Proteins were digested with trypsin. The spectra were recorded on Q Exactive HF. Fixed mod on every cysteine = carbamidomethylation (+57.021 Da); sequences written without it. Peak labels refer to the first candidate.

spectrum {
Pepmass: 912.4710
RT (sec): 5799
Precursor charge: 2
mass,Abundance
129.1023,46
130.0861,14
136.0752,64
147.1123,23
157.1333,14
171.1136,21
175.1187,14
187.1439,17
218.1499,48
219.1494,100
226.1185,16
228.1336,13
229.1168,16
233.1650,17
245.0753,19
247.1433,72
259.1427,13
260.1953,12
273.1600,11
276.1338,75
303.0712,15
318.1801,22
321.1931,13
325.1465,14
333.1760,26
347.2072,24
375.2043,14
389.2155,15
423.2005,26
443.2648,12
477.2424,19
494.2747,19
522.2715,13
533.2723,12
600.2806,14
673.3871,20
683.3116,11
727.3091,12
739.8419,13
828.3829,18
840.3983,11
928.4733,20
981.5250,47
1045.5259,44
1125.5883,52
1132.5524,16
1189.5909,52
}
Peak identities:
219.1494 → a2
276.1338 → internal AGF
247.1433 → b2
1125.5883 → y11-CH4SO
1189.5909 → y11
218.1499 → y2
981.5250 → y9-CH4SO
129.1023 → y1-H2O
1045.5259 → y9
333.1760 → y3
347.2072 → a4
147.1123 → y1
318.1801 → b3
673.3871 → y6
494.2747 → a5
1132.5524 → y10
389.2155 → internal AGFI
375.2043 → b4
130.0861 → y1-NH3
600.2806 → internal PQM(ox)NL
228.1336 → internal VAG
522.2715 → b5
Call: FVAGFIGSPQM(ox)NLIDAK (confidence 99%)
Modified residues: oxidation on M11
Monoisotopic mass: 1822.9288 Da
Precursor error: -0.7 ppm
Bonds covered: 11 of 16
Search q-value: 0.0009
Neutral mass: 1822.927 Da